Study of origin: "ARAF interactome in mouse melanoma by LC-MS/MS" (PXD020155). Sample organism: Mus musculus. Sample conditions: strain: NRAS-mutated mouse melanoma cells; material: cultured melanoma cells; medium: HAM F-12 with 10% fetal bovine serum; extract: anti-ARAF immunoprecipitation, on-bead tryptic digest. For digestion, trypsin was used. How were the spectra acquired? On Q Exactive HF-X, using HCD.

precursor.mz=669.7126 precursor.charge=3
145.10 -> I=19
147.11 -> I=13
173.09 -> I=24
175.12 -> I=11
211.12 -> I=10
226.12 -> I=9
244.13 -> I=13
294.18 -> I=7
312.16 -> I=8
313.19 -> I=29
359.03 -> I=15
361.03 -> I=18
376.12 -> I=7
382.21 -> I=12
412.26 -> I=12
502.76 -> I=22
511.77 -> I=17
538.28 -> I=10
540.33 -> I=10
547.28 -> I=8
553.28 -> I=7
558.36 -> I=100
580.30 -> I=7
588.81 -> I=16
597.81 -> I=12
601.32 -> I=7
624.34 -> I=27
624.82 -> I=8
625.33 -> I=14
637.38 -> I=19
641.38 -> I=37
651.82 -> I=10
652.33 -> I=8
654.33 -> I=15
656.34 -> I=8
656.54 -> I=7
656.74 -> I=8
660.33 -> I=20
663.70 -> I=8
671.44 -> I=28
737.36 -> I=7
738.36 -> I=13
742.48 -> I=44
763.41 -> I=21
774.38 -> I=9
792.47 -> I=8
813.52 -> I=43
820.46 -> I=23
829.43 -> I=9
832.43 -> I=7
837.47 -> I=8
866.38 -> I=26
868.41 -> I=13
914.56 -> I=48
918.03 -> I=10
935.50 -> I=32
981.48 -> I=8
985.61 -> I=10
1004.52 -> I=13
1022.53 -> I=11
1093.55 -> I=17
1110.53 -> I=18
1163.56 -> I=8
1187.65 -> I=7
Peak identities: a2 = 145.10, y1 = 147.11, b2 = 173.09, int(ATA-18) = 226.12, int(ATA) = 244.13, int(PVN[Deamidated]) = 312.16, int(PSK) = 313.19, int(PSKV) = 412.26, b10-18(2+) = 502.76, b10(2+) = 511.77, b11-18(2+) = 538.28, b11(2+) = 547.28, y5 = 558.36, b12-18(2+) = 588.81, b12(2+) = 597.81, b6 = 624.34, b13-17(2+) = 624.82, b14-17(2+) = 660.33, y6 = 671.44, y7 = 742.48, a8 = 792.47, y8 = 813.52, b8 = 820.46, y9 = 914.56, y18(2+) = 918.03, b9 = 935.50, y10 = 985.61, b10-18 = 1004.52, b10 = 1022.53, b11 = 1093.55, y12 = 1187.65
ID: ATPRPTPVN[Deamidated]SATAALPSKVK
ID confidence: 0.99
Next best: none in contention
Modifications: deamidation on N9; Molecular formula: C88H151N25O28; Explained intensity: 63%; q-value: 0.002; Protein: Treacle protein (Tcof1, O08784); Protein's organism: Mus musculus; Stretches of unproven order: A1-T2, P3-T6, P7-V8, P16-V19